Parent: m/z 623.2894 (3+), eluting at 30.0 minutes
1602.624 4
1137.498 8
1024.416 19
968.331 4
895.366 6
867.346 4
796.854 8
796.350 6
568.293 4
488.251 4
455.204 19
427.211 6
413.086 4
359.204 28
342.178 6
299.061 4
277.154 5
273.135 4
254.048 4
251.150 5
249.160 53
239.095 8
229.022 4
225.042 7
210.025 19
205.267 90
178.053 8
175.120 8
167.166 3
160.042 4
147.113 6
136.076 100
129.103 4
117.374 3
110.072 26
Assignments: y_1+ = 175.120; y_3+ = 359.204; y_4+ = 488.251; y_7+ = 895.366; y_8+ = 1024.416; y_9+ = 1137.498; y_13++ = 796.350; b_2+ = 277.154; y_3-NH3+ = 342.178; a_2+ = 249.160; internal HI = 251.150; internal PGYH = 455.204; Imm-H = 110.072; Imm-Y = 136.076; y_13++ 13C = 796.854
Ranked matches:
#1 YLPGYHIEDEYEPSR - confident, 99%
Modified residues: none | Theoretical neutral mass: 1866.8424 Da | Explained intensity: 61% | Bonds covered: 7 of 14 | Protein: S-adenosyl-L-methionine-dependent tRNA 4-demethylwyosine synthase (taw1, A0A5C0XRW2) | Protein positions: 301-315 | Protein's organism: Pyrococcus furiosus

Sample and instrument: The sample comes from Pyrococcus furiosus. Sample details: strain: HisOnly; material: His-tag affinity eluate from cell lysate; genotype: plasmid expressing 6xHis-tag only; treatment: pulldown bait: His-tag only (control); time: 12 hours growth; medium: half-strength SME with yeast extract, peptone, pyruvate; setting: 95 °C, anaerobic. Proteins were subjected to digestion with trypsin. MS instrument: Q Exactive HF.